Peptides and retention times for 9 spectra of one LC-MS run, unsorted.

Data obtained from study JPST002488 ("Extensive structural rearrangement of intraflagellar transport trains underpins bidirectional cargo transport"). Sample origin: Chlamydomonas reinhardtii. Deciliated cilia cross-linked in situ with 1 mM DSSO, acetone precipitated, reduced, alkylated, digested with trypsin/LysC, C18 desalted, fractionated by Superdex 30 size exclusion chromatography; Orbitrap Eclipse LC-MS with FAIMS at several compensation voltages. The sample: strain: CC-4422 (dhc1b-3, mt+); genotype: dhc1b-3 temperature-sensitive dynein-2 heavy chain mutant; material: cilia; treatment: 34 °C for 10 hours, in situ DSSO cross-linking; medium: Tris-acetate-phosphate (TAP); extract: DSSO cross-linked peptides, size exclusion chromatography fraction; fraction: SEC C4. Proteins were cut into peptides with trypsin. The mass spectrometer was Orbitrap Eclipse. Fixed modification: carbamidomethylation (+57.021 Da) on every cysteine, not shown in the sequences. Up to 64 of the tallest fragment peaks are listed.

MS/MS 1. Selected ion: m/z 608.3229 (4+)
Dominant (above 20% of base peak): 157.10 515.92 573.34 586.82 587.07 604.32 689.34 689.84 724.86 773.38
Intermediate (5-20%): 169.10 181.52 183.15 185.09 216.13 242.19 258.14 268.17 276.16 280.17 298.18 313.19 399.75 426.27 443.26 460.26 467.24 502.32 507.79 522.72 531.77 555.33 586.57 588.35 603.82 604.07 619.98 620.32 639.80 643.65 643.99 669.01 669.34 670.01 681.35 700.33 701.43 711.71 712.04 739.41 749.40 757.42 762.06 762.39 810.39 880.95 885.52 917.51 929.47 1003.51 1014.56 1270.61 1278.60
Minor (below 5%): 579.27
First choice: SPLKFPSKPAVSEECRDLIEK [0.98]
Explained peaks: {"y13++": 773.38, "y13+++": 515.92, "b5": 573.34, "y12++": 724.86, "y20++++ 2nd isotope": 587.07, "parent-NH3++++ isotope": 604.32, "a2": 157.10, "y11++ isotope": 689.84, "y11++": 689.34, "y20++++ isotope": 586.82, "y17+++ isotope": 669.34, "b14++": 749.40, "b2": 185.09, "int. PSK": 313.19, "int. PA": 169.10, "b8": 885.52, "b8++": 443.26, "parent-NH3++++": 604.07, "y2": 276.16, "y16++": 929.47, "y10++": 639.80, "b4": 426.27, "b7": 757.42, "y16+++ isotope": 620.32, "int. KFPS": 460.26, "y7++": 467.24, "b3": 298.18, "y18+++ isotope": 712.04, "y2-H2O": 258.14, "b5-H2O": 555.33, "y20++++": 586.57, "b20+++ isotope": 762.39, "int. SK": 216.13, "parent-H2O++++": 603.82, "int. PAV": 268.17, "y17+++": 669.01, "y16+++": 619.98, "int. LK": 242.19, "b17+++ isotope": 643.99, "y10": 1278.60, "y18+++": 711.71, "y8++": 531.77, "b18+++": 681.35, "b7-H2O": 739.41, "y4": 502.32, "b3-H2O": 280.17, "b17+++": 643.65, "b20+++": 762.06, "y15++": 880.95}
Recorded at 32.6 min

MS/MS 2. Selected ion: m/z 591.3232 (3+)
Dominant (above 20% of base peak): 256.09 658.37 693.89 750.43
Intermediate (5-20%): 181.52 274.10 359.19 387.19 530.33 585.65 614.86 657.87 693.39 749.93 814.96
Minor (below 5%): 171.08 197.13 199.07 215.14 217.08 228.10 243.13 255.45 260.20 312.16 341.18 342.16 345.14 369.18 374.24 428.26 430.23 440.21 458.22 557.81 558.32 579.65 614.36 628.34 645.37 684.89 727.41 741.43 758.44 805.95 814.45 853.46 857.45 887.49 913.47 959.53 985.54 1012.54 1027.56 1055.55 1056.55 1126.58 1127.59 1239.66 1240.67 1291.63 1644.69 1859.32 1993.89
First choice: GSEIASLRAEVEGVNLK [0.99]
Explained peaks: {"b3-H2O": 256.09, "b3": 274.10, "y13++": 693.39, "y12++": 657.87, "y14++": 749.93, "y5": 530.33, "b4": 387.19, "a4": 359.19, "y2": 260.20, "y3": 374.24, "y7": 758.44, "y11++": 614.36, "y10++ isotope": 558.32, "b5": 458.22, "y10++": 557.81, "a5": 430.23, "y8": 887.49, "b4-H2O": 369.18, "int. ASLR": 428.26, "b5-H2O": 440.21}
Recorded at 47.7 min

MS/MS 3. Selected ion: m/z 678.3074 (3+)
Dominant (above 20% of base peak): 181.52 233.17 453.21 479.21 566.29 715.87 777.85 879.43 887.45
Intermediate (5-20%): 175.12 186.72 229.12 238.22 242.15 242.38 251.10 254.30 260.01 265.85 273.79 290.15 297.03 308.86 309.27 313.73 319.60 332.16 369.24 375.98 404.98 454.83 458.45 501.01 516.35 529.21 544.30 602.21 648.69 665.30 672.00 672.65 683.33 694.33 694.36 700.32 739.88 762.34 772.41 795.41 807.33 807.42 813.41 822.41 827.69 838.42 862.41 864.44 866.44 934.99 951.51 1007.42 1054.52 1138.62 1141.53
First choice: YSVEPQGMDFGQQLYDR [0.99]
Explained peaks: {"y7": 879.43, "y3": 453.21, "b4": 479.21, "y4": 566.29, "y13++": 777.85, "int. PQGMD": 529.21, "b3-H2O": 332.16, "y1": 175.12, "y9": 1141.53, "b9": 1007.42, "y2": 290.15, "y7-NH3": 862.41, "y6": 822.41, "y5": 694.36, "b2": 251.10, "y11++": 665.30}
Recorded at 57.8 min

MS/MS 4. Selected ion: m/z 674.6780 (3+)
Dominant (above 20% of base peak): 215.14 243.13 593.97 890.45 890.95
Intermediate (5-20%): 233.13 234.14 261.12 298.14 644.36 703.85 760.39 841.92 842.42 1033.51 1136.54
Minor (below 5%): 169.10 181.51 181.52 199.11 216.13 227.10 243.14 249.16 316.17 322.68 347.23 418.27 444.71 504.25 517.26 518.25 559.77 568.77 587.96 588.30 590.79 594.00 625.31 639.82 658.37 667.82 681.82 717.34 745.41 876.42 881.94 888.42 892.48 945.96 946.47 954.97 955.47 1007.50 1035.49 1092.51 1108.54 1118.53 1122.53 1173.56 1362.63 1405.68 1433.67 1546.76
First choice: IEPYIQRDDFTPEAISK [0.99]
Explained peaks: {"y15++ isotope": 890.95, "y15++": 890.45, "y15+++": 593.97, "b2": 243.13, "a2": 215.14, "y6": 644.36, "y13++": 760.39, "y14++ isotope": 842.42, "y2": 234.14, "y14++": 841.92, "int. PY-CO": 233.13, "y12++": 703.85, "int. PY": 261.12, "int. PEA": 298.14, "y6++": 322.68, "y4": 418.27, "y8": 892.48, "y16-NH3++": 946.47, "y7": 745.41, "y16++ isotope": 955.47, "int. EP": 227.10, "y15-NH3++": 881.94, "y16++": 954.97, "y3": 347.23, "y16-H2O++": 945.96, "y11++": 639.82, "y10": 1122.53, "int. TP": 199.11, "y9": 1007.50, "y2-H2O": 216.13, "y9++": 504.25, "int. PYIQR": 658.37}
Recorded at 44.8 min

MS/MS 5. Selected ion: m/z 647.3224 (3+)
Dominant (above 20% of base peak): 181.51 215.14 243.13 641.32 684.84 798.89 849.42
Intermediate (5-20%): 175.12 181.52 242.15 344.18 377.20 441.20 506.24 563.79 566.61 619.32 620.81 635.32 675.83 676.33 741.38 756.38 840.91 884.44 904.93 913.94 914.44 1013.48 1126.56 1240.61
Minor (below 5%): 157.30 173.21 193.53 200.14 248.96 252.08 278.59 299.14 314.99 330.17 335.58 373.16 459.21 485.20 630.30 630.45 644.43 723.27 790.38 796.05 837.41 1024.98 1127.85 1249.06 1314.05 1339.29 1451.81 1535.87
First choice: LETDIQNLEQHLEAMR [0.99]
Explained peaks: {"y14++": 849.42, "a2": 215.14, "b2": 243.13, "parent-H2O+++": 641.32, "y13++": 798.89, "y11++": 684.84, "y11-NH3++": 676.33, "y10++": 620.81, "y4": 506.24, "y8": 1013.48, "y15++ isotope": 914.44, "y7": 884.44, "y10": 1240.61, "y12++": 741.38, "y5": 619.32, "y15++": 913.94, "y3": 377.20, "y6": 756.38, "y14+++": 566.61, "y9++": 563.79, "y15-H2O++": 904.93, "y11-H2O++": 675.83, "y9": 1126.56, "y1": 175.12, "int. IQ": 242.15, "b3": 344.18, "y14-NH3++": 840.91, "b4-H2O": 441.20, "int. TDI": 330.17, "b4": 459.21, "y13-NH3++": 790.38}
Recorded at 61.8 min

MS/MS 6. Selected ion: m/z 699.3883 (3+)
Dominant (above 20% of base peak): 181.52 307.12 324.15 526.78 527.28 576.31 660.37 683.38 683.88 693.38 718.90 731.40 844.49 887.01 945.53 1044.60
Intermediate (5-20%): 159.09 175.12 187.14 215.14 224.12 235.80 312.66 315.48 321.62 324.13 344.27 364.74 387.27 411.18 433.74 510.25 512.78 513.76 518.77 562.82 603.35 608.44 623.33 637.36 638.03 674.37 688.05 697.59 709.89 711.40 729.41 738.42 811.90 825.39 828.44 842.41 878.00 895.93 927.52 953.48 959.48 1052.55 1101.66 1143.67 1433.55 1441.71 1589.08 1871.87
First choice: WHSVLSDKVVTLAGTDLVR [0.99]
Explained peaks: {"y6": 660.37, "y7": 731.40, "y9": 945.53, "b2": 324.15, "y17++": 887.01, "y10": 1044.60, "y8": 844.49, "b13++": 718.90, "parent-H2O+++": 693.38, "b12++ isotope": 683.88, "b12++": 683.38, "b9++ isotope": 527.28, "b10++": 576.31, "b9++": 526.78, "y3": 387.27, "b5": 623.33, "y5": 603.35, "b7": 825.39, "immonium W": 159.09, "b13-H2O++": 709.89, "y11": 1143.67, "b12-H2O++": 674.37, "y18+++": 637.36, "b8": 953.48, "int. TL-CO": 187.14, "y1": 175.12, "y9-H2O": 927.52, "b9": 1052.55, "int. TL": 215.14, "b3": 411.18, "y17-H2O++": 878.00, "b4": 510.25}
Recorded at 53.3 min

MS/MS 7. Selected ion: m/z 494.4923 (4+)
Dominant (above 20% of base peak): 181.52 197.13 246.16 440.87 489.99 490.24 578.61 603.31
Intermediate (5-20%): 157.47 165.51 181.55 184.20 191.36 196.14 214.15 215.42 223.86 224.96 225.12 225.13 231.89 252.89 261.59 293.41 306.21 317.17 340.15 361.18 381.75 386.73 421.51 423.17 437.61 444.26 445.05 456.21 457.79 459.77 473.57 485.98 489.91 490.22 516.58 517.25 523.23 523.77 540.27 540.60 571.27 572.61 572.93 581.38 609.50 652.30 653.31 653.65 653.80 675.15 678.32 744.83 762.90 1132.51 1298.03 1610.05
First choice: QLDAERTDSNNKLEDAR [0.99]
Explained peaks: {"parent-H2O++++": 489.99, "parent-NH3++++": 490.24, "y2": 246.16, "y15+++": 578.61, "y5": 603.31, "y4": 490.22, "y14+++ isotope": 540.60, "y9++": 523.77, "y12+++": 473.57, "y13+++": 516.58, "b8-H2O++": 456.21, "b3-NH3": 340.15, "y3": 361.18, "a2": 214.15, "y14+++": 540.27, "b2-NH3": 225.12}
Recorded at 16.0 min

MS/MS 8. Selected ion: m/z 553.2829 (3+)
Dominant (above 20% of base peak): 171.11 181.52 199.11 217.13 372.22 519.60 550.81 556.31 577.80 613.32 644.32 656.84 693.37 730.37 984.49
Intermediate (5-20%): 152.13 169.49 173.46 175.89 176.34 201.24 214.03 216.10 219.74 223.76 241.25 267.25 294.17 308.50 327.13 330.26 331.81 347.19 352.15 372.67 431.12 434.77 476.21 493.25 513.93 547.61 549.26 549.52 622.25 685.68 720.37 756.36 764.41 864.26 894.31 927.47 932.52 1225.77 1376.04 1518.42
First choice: TPFSAGIGYAHPSPGAK [0.99]
Explained peaks: {"y6": 556.31, "y16+++": 519.60, "y15++": 730.37, "y14++": 656.84, "y13++": 613.32, "y4": 372.22, "a2": 171.11, "y12++": 577.80, "y10": 984.49, "y7": 693.37, "b2": 199.11, "y8": 764.41, "int. SAG": 216.10, "b16++": 756.36, "y9": 927.47, "y7++": 347.19}
Recorded at 29.5 min

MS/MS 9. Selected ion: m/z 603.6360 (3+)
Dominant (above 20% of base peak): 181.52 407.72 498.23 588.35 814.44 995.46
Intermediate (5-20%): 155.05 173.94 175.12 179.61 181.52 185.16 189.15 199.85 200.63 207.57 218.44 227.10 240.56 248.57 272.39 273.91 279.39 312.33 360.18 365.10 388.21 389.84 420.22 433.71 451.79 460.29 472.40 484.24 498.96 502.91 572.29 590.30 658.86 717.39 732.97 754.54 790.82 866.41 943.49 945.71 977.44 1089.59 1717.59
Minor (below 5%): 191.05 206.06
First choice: LHHTTFEEPEQTLAR [0.99]
Explained peaks: {"y7++": 407.72, "y7": 814.44, "b8++": 498.23, "b8": 995.46, "y5": 588.35, "b7++": 433.71, "y6": 717.39, "y8": 943.49, "int. EP": 227.10, "b8-H2O": 977.44, "b3": 388.21, "b5": 590.30, "y4": 460.29, "b7": 866.41, "b5-H2O": 572.29, "b6-H2O++": 360.18, "y1": 175.12}
Recorded at 20.2 min